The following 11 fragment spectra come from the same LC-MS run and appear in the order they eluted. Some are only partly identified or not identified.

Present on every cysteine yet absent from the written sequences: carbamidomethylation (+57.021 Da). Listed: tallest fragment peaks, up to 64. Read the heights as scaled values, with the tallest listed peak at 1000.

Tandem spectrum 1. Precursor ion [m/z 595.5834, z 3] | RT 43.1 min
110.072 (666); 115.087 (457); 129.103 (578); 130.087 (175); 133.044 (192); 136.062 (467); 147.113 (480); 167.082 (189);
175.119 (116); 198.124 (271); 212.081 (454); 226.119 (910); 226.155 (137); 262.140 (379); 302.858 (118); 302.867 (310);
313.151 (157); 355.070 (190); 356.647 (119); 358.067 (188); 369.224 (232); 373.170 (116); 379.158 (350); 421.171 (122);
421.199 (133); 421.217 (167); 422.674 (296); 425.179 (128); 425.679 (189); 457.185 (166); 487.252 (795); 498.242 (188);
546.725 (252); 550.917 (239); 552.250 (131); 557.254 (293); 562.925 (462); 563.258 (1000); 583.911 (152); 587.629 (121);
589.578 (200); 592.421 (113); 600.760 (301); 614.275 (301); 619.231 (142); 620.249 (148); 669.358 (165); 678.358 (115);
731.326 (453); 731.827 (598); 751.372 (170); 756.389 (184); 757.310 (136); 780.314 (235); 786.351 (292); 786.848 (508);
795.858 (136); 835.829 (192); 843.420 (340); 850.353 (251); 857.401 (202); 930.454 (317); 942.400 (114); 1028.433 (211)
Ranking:
* PQSFCHSSSIS(ph)PQDK (confidence 90%)
PTMs: phosphorylation on S11; Calculated mass: 1783.7237 Da; Protein's organism: Homo sapiens
Fragment ions:
mz,ion
147.113,y1
262.140,y2
487.252,y4
1028.433,y9
780.314,y13 2+
226.119,b2
313.151,b3
620.249,b5
757.310,b6
379.158,b6 2+
422.674,b7 2+
129.103,y1-H2O
130.087,y1-NH3
373.170,y3-NH3
669.358,y6-H3PO4
756.389,y7-H3PO4
843.420,y8-H3PO4
930.454,y9-H3PO4
614.275,y11-H3PO4 2+
731.326,y13-H3PO4 2+
835.829,y14-NH3 2+
457.185,b8-H2O 2+
600.760,b11-H3PO4 2+
198.124,a2
562.925,parent-H3PO4 3+
589.578,parent-H2O 3+
110.072,imm H
133.044,imm C(cam)
731.827,y13-H3PO4 2+ isotope

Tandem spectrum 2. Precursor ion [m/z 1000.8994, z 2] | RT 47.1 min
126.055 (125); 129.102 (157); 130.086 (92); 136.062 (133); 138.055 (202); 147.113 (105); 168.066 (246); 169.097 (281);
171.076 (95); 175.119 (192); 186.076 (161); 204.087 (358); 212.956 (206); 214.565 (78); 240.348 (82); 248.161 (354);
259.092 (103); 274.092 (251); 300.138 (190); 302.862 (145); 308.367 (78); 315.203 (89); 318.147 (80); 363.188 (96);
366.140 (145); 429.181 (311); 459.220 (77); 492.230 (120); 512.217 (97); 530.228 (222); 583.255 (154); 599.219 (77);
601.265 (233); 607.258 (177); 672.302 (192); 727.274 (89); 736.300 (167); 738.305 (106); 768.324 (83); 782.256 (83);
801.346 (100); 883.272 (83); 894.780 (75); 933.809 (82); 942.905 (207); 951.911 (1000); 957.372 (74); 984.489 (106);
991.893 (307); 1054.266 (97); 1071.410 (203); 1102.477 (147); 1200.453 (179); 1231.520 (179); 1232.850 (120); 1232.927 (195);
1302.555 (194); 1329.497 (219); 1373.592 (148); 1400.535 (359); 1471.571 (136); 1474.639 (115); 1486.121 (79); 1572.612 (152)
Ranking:
* PAMETAAEENTEQS(ph)QER (confidence 99%)
PTMs: phosphorylation on S14; Calculated mass: 1999.7830 Da; Protein's organism: Homo sapiens
Fragment ions:
mz,ion
175.119,y1
599.219,y4
727.274,y5
957.372,y7
1071.410,y8
1200.453,y9
1329.497,y10
1400.535,y11
1471.571,y12
1572.612,y13
169.097,b2
300.138,b3
429.181,b4
530.228,b5
601.265,b6
672.302,b7
801.346,b8
1102.477,y9-H3PO4
1231.520,y10-H3PO4
1302.555,y11-H3PO4
1373.592,y12-H3PO4
1474.639,y13-H3PO4
512.217,b5-H2O
583.255,b6-H2O
951.911,parent-H3PO4 2+
991.893,parent-H2O 2+
259.092,internal EE

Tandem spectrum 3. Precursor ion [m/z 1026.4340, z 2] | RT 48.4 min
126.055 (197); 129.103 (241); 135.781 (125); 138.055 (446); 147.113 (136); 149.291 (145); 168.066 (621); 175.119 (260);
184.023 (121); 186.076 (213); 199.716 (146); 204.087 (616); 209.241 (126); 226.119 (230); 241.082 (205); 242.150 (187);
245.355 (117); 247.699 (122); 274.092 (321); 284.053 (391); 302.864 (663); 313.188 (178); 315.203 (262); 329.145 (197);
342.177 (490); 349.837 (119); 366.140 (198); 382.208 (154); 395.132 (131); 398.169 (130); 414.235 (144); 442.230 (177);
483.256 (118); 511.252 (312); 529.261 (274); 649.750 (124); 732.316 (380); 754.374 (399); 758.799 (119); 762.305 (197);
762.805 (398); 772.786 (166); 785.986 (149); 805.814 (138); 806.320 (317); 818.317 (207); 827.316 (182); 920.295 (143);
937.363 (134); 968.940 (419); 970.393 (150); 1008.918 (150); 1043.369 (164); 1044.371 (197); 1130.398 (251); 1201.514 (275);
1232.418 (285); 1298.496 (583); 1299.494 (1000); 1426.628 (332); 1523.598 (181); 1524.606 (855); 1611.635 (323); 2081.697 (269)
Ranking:
* IAGAESPQPASGSS(ph)PSEEDR (confidence 80%)
* IAGAESPQPASGS(ph)SPSEEDR (confidence 10%)
The peaks do not settle the modification site.
Protein's organism: Homo sapiens
Fragment ions (first sequence):
mz,ion
175.119,y1
732.316,y6
1043.369,y9
1130.398,y10
1298.496,y12
649.750,y12 2+
1523.598,y14
762.305,y14 2+
805.814,y15 2+
242.150,b3
313.188,b4
442.230,b5
529.261,b6
754.374,b8
511.252,b6-H2O
414.235,a5
329.145,internal AGAE
1044.371,y9 isotope

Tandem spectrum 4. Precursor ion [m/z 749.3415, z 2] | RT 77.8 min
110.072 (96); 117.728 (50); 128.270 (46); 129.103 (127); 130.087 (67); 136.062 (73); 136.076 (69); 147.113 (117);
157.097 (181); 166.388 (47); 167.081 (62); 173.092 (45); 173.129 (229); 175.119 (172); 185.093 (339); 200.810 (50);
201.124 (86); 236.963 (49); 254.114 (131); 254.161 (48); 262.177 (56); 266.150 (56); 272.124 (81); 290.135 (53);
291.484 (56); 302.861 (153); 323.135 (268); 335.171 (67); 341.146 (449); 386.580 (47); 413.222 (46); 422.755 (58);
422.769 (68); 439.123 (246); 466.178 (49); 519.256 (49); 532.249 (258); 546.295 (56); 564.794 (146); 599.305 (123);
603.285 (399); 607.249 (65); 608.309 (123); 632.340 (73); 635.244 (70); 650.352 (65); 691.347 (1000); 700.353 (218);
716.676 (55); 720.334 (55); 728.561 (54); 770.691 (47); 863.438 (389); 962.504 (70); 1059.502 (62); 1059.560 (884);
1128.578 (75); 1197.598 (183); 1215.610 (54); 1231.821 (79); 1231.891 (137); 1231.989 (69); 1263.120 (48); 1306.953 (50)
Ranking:
* PSSS(ph)PVIFAGGQDR (confidence 99%)
PTMs: phosphorylation on S4; Calculated mass: 1496.6661 Da; Protein's organism: Homo sapiens
Fragment ions:
mz,ion
175.119,y1
532.249,y5
603.285,y6
863.438,y8
962.504,y9
1059.560,y10
185.093,b2
272.124,b3
439.123,b4
635.244,b6
1128.578,y11-H3PO4
564.794,y11-H3PO4 2+
1215.610,y12-H3PO4
608.309,y12-H3PO4 2+
167.081,b2-H2O
254.114,b3-H2O
341.146,b4-H3PO4
650.352,b7-H3PO4
157.097,a2
607.249,a6
700.353,parent-H3PO4 2+

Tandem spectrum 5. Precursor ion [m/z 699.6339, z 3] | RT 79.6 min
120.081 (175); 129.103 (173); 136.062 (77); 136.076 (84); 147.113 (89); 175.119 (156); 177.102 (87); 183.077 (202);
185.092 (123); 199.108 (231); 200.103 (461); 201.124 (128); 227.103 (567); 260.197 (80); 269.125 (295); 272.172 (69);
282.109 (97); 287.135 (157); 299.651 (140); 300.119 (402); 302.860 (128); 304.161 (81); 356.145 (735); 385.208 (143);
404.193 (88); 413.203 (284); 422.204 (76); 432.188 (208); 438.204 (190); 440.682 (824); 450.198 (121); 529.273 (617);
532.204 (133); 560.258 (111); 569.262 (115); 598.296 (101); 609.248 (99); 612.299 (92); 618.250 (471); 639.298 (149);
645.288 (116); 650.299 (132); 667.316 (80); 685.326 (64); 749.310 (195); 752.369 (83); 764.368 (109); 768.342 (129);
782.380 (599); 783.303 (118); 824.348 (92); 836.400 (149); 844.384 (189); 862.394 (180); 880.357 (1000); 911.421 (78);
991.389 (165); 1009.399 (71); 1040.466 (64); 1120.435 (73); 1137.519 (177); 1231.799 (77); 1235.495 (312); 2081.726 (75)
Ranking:
* AQSYPSDLPEEPSS(ph)PQER (confidence 98%)
PTMs: phosphorylation on S14; Calculated mass: 2095.8736 Da; Protein's organism: Homo sapiens
Fragment ions:
mz,ion
175.119,y1
304.161,y2
529.273,y4
783.303,y6
880.357,y7
440.682,y7 2+
1009.399,y8
1235.495,y10
618.250,y10 2+
824.348,y14 2+
200.103,b2
287.135,b3
450.198,b4
749.310,b7
862.394,b8
598.296,y5-H3PO4
299.651,y5-H3PO4 2+
685.326,y6-H3PO4
782.380,y7-H3PO4
911.421,y8-H3PO4
991.389,y8-H2O
1040.466,y9-H3PO4
1120.435,y9-H2O
1137.519,y10-H3PO4
569.262,y10-H3PO4 2+
609.248,y10-H2O 2+
183.077,b2-NH3
269.125,b3-H2O
432.188,b4-H2O
844.384,b8-H2O
422.204,a4
185.092,internal PS
199.108,internal PE-CO
227.103,internal PE
282.109,internal PSD-H2O
300.119,internal PSD
356.145,internal PEE
413.203,internal PSDL
639.298,internal PSDLPE
136.076,imm Y

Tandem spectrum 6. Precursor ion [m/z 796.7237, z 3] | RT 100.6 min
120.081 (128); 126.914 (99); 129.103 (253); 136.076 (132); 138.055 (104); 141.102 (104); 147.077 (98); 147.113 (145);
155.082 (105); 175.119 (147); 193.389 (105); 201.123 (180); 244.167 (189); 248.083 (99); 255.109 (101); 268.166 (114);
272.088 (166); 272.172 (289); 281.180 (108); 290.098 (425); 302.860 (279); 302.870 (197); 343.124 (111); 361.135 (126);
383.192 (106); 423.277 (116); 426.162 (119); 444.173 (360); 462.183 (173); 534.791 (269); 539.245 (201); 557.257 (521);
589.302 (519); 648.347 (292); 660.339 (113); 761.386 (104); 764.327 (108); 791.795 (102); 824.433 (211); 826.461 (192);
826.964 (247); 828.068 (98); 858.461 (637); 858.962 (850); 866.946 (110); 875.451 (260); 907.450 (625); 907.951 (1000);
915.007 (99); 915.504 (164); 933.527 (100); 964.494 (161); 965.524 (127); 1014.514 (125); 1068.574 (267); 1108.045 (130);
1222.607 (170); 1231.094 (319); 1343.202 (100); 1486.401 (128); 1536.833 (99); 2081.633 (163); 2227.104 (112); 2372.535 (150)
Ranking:
* SSDATLPDRPLS(ph)PPLTAPPTM(ox)K (confidence 85%)
* something unlisted (confidence 15%)
PTMs: phosphorylation on S12 and oxidation on M21; Calculated mass: 2387.1444 Da; Protein's organism: Homo sapiens
Fragment ions:
mz,ion
147.113,y1
589.302,y5
660.339,y6
761.386,y7
1068.574,y10
534.791,y10 2+
907.450,y16 2+
1014.514,y18 2+
290.098,b3
361.135,b4
462.183,b5
129.103,y1-H2O
858.461,y16-H3PO4 2+
875.451,y16-CH4SO 2+
915.007,y17-H3PO4 2+
965.524,y18-H3PO4 2+
272.088,b3-H2O
343.124,b4-H2O
444.173,b5-H2O
557.257,b6-H2O
1222.607,b12-H3PO4
147.077,a2
858.962,y16-H3PO4 2+ isotope
907.951,y16 2+ isotope
915.504,y17-H3PO4 2+ isotope

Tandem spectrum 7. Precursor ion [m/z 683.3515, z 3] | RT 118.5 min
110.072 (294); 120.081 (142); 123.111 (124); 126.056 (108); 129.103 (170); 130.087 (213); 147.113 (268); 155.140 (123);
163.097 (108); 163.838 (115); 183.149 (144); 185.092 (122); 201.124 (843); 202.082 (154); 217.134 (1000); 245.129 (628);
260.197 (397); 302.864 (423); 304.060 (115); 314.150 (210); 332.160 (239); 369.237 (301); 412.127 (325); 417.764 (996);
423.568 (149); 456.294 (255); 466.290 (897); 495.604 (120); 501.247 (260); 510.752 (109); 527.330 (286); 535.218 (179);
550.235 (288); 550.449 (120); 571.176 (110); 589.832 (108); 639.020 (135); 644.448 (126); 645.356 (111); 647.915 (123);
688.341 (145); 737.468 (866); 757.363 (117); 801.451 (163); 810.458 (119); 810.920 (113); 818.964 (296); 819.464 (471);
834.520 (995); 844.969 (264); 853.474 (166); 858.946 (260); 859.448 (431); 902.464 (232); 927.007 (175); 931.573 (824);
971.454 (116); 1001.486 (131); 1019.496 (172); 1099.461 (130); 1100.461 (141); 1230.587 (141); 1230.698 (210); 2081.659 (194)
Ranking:
* PFS(ph)PPIHSSSPPPIAPLAR (confidence 50%)
* PFSPPIHS(ph)SSPPPIAPLAR (confidence 35%)
* something unlisted (confidence 15%)
The peaks do not settle the modification site.
Protein's organism: Homo sapiens
Fragment ions (first sequence):
mz,ion
456.294,y4
527.330,y5
737.468,y7
369.237,y7 2+
834.520,y8
417.764,y8 2+
931.573,y9
466.290,y9 2+
818.964,y16 2+
902.464,y17 2+
245.129,b2
412.127,b3
853.474,y17-H3PO4 2+
927.007,y18-H3PO4 2+
314.150,b3-H3PO4
1019.496,b10-H3PO4
1099.461,b10-H2O
550.235,b10-H2O 2+
217.134,a2
185.092,internal SP
110.072,imm H
120.081,imm F
819.464,y16 2+ isotope
1100.461,b10-H2O isotope

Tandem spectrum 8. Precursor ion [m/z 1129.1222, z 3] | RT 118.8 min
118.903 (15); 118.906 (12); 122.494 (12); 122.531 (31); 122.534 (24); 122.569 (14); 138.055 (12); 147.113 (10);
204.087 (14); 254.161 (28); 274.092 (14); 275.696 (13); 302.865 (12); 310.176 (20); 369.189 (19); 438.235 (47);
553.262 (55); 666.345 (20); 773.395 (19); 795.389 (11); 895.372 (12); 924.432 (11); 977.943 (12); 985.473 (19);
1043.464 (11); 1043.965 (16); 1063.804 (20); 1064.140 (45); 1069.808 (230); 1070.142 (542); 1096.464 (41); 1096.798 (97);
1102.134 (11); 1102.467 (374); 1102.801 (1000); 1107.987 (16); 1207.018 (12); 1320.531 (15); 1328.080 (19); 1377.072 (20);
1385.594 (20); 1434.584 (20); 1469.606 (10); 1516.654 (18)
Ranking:
* RPDIQYPDATDEDITSHMES(ph)EELN(deam)GAY(ph)K (confidence 90%)
PTMs: phosphorylation on S20, deamidation on N24 and phosphorylation on Y27; Calculated mass: 3384.3418 Da; Protein's organism: Homo sapiens
Fragment ions:
mz,ion
147.113,y1
254.161,b2
369.189,b3
773.395,b6
985.473,b8
1516.654,b13
977.943,b17 2+
1043.464,b18 2+
1107.987,b19 2+
1320.531,b22 2+
1377.072,b23 2+
1434.584,b24 2+
1207.018,b21-H3PO4 2+
1328.080,b23-H3PO4 2+
1385.594,b24-H3PO4 2+
1096.464,parent-H3PO4 3+
1043.965,b18 2+ isotope
1096.798,parent-H3PO4 3+ isotope

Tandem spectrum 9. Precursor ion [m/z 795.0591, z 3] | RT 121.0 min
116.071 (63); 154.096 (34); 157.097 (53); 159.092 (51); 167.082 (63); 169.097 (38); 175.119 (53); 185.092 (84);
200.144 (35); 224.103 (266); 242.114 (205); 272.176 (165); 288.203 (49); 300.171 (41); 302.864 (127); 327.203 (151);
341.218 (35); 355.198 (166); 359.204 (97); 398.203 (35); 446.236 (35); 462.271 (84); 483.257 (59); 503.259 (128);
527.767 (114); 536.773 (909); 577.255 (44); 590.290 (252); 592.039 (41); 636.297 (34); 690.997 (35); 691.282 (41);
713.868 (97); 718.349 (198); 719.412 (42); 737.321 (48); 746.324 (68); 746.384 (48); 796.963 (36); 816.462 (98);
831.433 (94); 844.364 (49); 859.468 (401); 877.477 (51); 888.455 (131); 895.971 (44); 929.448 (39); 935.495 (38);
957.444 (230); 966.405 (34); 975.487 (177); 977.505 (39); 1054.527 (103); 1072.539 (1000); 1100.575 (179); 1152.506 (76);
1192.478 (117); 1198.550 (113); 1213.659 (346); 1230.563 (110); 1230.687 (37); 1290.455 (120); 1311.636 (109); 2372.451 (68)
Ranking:
* LASGS(ph)PPPGLPSGLPSGLQSGSPSR (confidence 85%)
* LAS(ph)GSPPPGLPSGLPSGLQSGSPSR (confidence 15%)
The peaks do not settle the modification site.
PTMs: phosphorylation on S5; Calculated mass: 2382.1581 Da; Protein's organism: Homo sapiens
Fragment ions (first sequence):
mz,ion
175.119,y1
359.204,y3
446.236,y4
503.259,y5
590.290,y6
718.349,y7
831.433,y8
888.455,y9
975.487,y10
1072.539,y11
536.773,y11 2+
713.868,y15 2+
895.971,y19 2+
844.364,b9
957.444,b10
1198.550,b13
1311.636,b14
1054.527,y11-H2O
527.767,y11-H2O 2+
935.495,y20-H2O 2+
398.203,b5-H3PO4
746.384,b9-H3PO4
859.468,b10-H3PO4
1100.575,b13-H3PO4
1213.659,b14-H3PO4
929.448,a10
157.097,internal PS-CO
167.082,internal PS-H2O
185.092,internal PS
224.103,internal PSG-H2O
242.114,internal PSG
355.198,internal GLPS
462.271,internal PPPGL
483.257,internal PSGLQ

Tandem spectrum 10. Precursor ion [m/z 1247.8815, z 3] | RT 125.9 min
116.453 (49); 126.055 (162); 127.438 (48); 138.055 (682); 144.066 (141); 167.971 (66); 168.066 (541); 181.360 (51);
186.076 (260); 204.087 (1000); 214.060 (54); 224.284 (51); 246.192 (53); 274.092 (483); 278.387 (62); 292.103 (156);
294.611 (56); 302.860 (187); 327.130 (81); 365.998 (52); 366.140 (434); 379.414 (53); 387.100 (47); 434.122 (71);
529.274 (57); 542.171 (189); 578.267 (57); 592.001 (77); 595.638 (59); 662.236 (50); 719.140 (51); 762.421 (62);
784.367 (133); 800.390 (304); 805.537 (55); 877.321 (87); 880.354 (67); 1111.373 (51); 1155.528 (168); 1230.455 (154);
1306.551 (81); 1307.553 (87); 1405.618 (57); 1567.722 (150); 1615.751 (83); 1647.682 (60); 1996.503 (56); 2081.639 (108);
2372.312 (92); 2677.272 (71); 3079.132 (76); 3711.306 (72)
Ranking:
* ESQPS(ph)PPAQEAGYSTLAQSYPSDLPEEPSSPQER via the M+2 peak (confidence 20%)
* ESQPSPPAQEAGYSTLAQSY(ph)PSDLPEEPSSPQER via the M+2 peak (confidence 15%)
* ESQPSPPAQEAGY(ph)STLAQSYPSDLPEEPSSPQER via the M+2 peak (confidence 10%)
* ES(ph)QPSPPAQEAGYSTLAQSYPSDLPEEPSSPQER via the M+2 peak (confidence 5%)
* something unlisted (confidence 50%)
The peaks do not settle the modification site.
Fragment ions (first sequence):
mz,ion
529.274,y4
800.390,y7
1155.528,y10
578.267,y10 2+
1567.722,y14
784.367,y14 2+
327.130,b3-H2O

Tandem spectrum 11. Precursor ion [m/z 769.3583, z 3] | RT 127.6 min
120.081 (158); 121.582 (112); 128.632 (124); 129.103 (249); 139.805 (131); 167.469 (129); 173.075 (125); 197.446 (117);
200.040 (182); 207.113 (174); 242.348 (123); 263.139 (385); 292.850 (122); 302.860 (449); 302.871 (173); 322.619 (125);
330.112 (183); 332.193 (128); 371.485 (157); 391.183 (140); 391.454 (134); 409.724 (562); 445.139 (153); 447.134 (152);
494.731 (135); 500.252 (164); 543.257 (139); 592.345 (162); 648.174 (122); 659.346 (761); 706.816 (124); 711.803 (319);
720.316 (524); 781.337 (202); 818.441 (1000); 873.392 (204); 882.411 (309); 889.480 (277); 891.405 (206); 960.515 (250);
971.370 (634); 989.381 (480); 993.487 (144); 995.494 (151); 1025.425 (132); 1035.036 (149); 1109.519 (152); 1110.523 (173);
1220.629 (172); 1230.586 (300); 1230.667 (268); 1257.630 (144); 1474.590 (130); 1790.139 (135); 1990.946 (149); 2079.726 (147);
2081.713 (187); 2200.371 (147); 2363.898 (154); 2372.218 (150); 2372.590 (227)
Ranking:
* KLDT(ph)FCGSPPYAAPELFQGK (confidence 80%)
* KLDTFCGS(ph)PPYAAPELFQGK (confidence 10%)
The peaks do not settle the modification site.
Fragment ions (first sequence):
mz,ion
332.193,y3
592.345,y5
818.441,y7
409.724,y7 2+
889.480,y8
960.515,y9
1220.629,y11
659.346,y12 2+
989.381,b8
129.103,y1-H2O
891.405,b8-H3PO4
971.370,b8-H2O
494.731,b9-H3PO4 2+
543.257,b10-H3PO4 2+
500.252,internal PPYAA
120.081,imm F

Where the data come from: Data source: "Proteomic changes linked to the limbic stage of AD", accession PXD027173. Organism(s): Homo sapiens. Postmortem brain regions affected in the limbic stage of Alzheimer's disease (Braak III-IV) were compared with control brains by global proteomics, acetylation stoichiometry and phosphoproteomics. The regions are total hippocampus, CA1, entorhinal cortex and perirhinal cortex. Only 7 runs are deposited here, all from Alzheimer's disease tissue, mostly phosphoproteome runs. Sample conditions: material: brain tissue, entorhinal cortex; clinical group: Alzheimer's disease (Braak stage III-IV); extract: Fe(III)-IMAC phosphopeptide enrichment. enzyme=trypsin. Instrument: Q Exactive HF, HCD.